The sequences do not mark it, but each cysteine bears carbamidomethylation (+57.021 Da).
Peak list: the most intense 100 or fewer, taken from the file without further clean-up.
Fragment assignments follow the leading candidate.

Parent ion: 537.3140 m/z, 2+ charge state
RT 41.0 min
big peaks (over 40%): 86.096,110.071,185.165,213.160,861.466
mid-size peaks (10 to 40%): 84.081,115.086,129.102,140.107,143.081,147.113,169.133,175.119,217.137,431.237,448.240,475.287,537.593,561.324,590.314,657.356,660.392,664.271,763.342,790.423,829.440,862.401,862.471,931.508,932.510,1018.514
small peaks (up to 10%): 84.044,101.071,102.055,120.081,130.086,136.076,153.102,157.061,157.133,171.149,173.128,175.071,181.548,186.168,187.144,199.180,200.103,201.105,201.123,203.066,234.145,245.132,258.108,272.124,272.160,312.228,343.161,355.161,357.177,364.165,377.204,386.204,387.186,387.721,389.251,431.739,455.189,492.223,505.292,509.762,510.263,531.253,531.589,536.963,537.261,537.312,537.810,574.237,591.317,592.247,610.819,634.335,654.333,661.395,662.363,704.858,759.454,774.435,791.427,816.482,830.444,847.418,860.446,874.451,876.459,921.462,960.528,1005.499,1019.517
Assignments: 84.081 imm. K-NH3 | 86.096 imm. L/I | 129.102 y1-H2O | 130.086 y1-NH3 | 147.113 y1 | 185.165 a2 | 186.168 a2 13C | 213.160 b2 | 234.145 y2 | 357.177 internal-K[+56.0262]DG | 387.186 internal-SK[+56.0262]D | 387.721 y6²⁺ | 431.237 y7²⁺ | 431.739 y7²⁺ 13C | 475.287 y4 | 537.312 precursor²⁺ | 537.810 precursor²⁺ 13C | 590.314 y5 | 591.317 y5 13C | 774.435 y6 | 861.466 y7 | 862.471 y7 13C | 960.528 y8
Putative peptide: LVSK[+56.0262]DGK[+56.0262]SK [probable]
Mods: propionylation on K4 and propionylation on K7; Formula: C47H84N12O16; Monoisotopic mass: 1072.6128 Da; Backbone bonds with an ion: 7 of 8; Precursor neutral mass: 1072.613 Da; Residues whose order the peaks leave open: G6-K7

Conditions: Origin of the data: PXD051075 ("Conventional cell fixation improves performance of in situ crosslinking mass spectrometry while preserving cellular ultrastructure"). Organisms in this study: Escherichia coli and Homo sapiens. Conditions of this sample: strain: A549; material: cells; treatment: 4% formaldehyde fixation; dose: 1 mM labeling reagent; time: 30 min labeling; medium: Ham's F-12K with 10% FBS. Proteolytic enzyme: trypsin. The measurements used Orbitrap Eclipse as the mass spectrometer and HCD for fragmentation.